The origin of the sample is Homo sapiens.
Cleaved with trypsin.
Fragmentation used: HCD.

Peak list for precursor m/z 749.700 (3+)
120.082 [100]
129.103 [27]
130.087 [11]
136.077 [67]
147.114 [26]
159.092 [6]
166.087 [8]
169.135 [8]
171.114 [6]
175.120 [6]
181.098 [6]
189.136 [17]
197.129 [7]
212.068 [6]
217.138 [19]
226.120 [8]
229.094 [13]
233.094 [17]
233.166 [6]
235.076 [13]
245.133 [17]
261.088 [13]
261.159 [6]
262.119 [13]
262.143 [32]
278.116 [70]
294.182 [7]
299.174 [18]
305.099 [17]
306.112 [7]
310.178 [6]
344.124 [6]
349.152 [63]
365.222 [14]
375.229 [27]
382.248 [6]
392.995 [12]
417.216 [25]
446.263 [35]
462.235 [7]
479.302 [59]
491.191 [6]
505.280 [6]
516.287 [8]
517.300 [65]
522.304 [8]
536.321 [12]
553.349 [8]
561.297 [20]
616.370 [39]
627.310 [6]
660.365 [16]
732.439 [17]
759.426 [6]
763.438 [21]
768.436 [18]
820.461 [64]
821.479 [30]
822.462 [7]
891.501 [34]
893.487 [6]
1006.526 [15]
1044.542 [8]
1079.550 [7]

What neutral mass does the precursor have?
Computed: 2246.078 Da. Method: (m/z − 1.00728) × 3.

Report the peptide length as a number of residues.
21 amino acid residues.

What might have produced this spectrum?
{"YNALVM[Oxidation]SAFNNDAGFVAALDK": 0.99}

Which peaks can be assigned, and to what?
  120.082 imm. F
  129.103 y1-H2O
  130.087 y1-NH3
  136.077 imm. Y
  147.114 y1
  171.114 internal VA
  229.094 internal NN
  235.076 internal M[Oxidation]S
  261.088 b2-NH3
  262.119 internal FN
  262.143 y2
  278.116 b2
  299.174 internal NAL
  306.112 internal M[Oxidation]SA
  344.124 internal NND
  349.152 b3
  375.229 y3
  446.263 y4
  462.235 b4
  491.191 internal FNND
  517.300 y5
  616.370 y6
  763.438 y7
  820.461 y8
  891.501 y9
  1006.526 y10

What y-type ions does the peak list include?
y1, y2, y3, y4, y5, y6, y7, y8, y9 and y10.